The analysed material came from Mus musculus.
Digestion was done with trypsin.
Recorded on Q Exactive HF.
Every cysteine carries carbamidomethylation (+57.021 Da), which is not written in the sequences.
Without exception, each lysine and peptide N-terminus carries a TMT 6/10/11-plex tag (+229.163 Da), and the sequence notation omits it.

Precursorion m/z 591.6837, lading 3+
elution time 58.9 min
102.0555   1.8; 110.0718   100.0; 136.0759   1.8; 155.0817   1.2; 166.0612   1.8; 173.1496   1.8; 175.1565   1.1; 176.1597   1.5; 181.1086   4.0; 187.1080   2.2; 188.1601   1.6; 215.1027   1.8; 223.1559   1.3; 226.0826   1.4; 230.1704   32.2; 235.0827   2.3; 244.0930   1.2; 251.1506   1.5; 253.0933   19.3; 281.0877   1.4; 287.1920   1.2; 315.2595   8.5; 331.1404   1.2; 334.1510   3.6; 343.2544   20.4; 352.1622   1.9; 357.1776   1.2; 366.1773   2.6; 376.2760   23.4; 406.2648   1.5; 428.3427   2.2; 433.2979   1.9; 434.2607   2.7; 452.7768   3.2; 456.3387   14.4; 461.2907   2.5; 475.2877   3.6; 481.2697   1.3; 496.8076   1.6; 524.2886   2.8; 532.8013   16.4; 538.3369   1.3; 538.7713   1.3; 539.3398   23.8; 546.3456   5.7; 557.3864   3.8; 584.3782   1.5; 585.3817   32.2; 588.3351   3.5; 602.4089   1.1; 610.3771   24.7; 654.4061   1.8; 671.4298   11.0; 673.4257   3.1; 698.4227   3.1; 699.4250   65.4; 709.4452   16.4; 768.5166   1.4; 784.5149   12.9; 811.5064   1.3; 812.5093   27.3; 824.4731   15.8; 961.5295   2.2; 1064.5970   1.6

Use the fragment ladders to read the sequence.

The precursor is at m/z 591.6837, its charge is 3+, and its neutral mass is 1772.029 Da.

y series | from C-terminus | start H2O + H+ (19.018):
y1 376.2760: +357.2582 = K(+229.16)
y2 539.3398: +163.0638 = Y
y3 610.3771: +71.0373 = A
y4 709.4452: +99.0681 = V
y5 824.4731: +115.0279 = D
y6 961.5295: +137.0564 = H
From the final y ion to the whole peptide (MH+): 811.51 = residues not identified by this step

b series, reading in from the N-terminus, initial value a proton (1.007):
b1 343.2544: +342.2471 = L/I with the terminal +229.16
b2 456.3387: +113.0843 = L/I
b3 585.3817: +129.0430 = E
b4 699.4250: +114.0433 = N
b5 812.5093: +113.0843 = L/I
b7 1064.5970: +252.0877 = a mass that would fit D + H

This spectrum was matched to IIENLHDVAYK, which has a computed mass of 1772.024 Da. Note that the steps do not separate L from I.

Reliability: 99%
Peak identities:
| m/z | ion |
|---|---|
| 376.2760 | y1 |
| 539.3398 | y2 |
| 610.3771 | y3 |
| 709.4452 | y4 |
| 824.4731 | y5 |
| 961.5295 | y6 |
| 481.2697 | y6^2 |
| 343.2544 | b1 |
| 456.3387 | b2 |
| 585.3817 | b3 |
| 699.4250 | b4 |
| 812.5093 | b5 |
| 475.2877 | b6^2 |
| 1064.5970 | b7 |
| 532.8013 | b7^2 |
| 524.2886 | b7-17^2 |
| 315.2595 | a1 |
| 428.3427 | a2 |
| 557.3864 | a3 |
| 671.4298 | a4 |
| 784.5149 | a5 |
| 187.1080 | internal DV-28 |
| 215.1027 | internal DV |
| 223.1559 | internal LH-28 |
| 226.0826 | internal EN-18 |
| 244.0930 | internal EN |
| 251.1506 | internal LH |
| 253.0933 | internal HD |
| 352.1622 | internal HDV |
| 357.1776 | internal IEN |
| 366.1773 | internal LHD |
| 102.0555 | E immonium |
| 110.0718 | H immonium |
| 136.0759 | Y immonium |
| 230.1704 | whole tag |